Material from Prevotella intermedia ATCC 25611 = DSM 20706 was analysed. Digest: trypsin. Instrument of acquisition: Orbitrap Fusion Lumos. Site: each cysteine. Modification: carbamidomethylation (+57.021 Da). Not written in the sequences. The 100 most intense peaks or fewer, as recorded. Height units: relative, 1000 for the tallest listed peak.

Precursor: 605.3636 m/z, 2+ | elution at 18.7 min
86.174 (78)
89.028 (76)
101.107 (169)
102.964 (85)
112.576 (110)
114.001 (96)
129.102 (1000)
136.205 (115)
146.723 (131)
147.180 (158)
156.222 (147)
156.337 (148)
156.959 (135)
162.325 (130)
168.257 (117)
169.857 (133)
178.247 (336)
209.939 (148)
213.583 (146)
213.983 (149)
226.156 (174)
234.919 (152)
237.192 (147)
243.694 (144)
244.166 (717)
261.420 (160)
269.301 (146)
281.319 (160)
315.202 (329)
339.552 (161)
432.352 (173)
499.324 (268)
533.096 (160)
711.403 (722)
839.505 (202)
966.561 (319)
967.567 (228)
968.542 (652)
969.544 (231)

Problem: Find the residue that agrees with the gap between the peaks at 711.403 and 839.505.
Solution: Difference 128.102, in line with lysine (K) (residue mass 128.095).

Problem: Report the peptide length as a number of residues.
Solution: 11 residues long.

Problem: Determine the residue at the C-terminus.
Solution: The residue is lysine (K).

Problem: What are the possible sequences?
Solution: KIEKPVAEAPK (prob. 99%)

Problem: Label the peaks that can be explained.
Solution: y2 at 244.166 | y3 at 315.202 | y7 at 711.403 | y8 at 839.505 | y9 at 968.542 | b4 at 499.324 | b9 at 966.561 | y1-H2O at 129.102 | y2-H2O at 226.156 | a1 at 101.107 | b9 iso1 at 967.567 | y9 iso1 at 969.544

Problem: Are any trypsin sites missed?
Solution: 1 in total, after K1.

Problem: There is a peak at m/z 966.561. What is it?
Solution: m/z 966.561 is due to b9, that is, the first 9 residues (KIEKPVAEA), charge 1+.

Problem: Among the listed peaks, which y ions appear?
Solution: y2, y3, y7, y8 and y9.